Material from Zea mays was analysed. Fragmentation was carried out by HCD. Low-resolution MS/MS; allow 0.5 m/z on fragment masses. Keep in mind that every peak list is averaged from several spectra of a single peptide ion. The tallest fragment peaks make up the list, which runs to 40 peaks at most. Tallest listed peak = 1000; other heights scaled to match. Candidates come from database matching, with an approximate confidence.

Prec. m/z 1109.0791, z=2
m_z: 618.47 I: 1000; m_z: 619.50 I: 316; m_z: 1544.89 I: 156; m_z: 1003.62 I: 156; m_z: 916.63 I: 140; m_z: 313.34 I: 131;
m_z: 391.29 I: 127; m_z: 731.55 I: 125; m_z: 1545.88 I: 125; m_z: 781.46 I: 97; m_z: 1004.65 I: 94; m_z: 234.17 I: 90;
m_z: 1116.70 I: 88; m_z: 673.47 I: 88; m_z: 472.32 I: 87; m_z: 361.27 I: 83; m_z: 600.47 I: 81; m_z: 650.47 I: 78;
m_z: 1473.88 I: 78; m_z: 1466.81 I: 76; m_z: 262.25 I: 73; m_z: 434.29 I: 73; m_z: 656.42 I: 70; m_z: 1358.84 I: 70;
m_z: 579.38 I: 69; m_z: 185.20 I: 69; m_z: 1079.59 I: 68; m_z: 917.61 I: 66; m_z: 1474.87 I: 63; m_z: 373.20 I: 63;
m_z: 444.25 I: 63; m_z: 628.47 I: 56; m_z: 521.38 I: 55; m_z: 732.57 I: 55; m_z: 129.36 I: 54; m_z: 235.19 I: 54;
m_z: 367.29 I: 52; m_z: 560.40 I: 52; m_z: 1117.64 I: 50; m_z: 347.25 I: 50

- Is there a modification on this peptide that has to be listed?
  Negative.

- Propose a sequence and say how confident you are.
  LAQFNVADNQLSGQIPSSLSK
Certainty: firm, 99%
Other candidates: -

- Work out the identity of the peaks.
    185.20 b2
  234.17 y2
  313.34 b3
  347.25 y3
  434.29 y4
  521.38 y5
  600.47 y6-18
  618.47 y6
  619.50 y6 M+1
  656.42 b6-17
  673.47 b6
  731.55 y7
  732.57 y7 M+1
  916.63 y9
  917.61 y9 M+1
  1003.62 y10
  1004.65 y10 M+1
  1116.70 y11
  1117.64 y11 M+1
  1473.88 y14
  1474.87 y14 M+1
  1544.89 y15
  1545.88 y15 M+1

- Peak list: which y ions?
  y2, y3, y4, y5, y6, y7, y9, y10, y11, y14 and y15.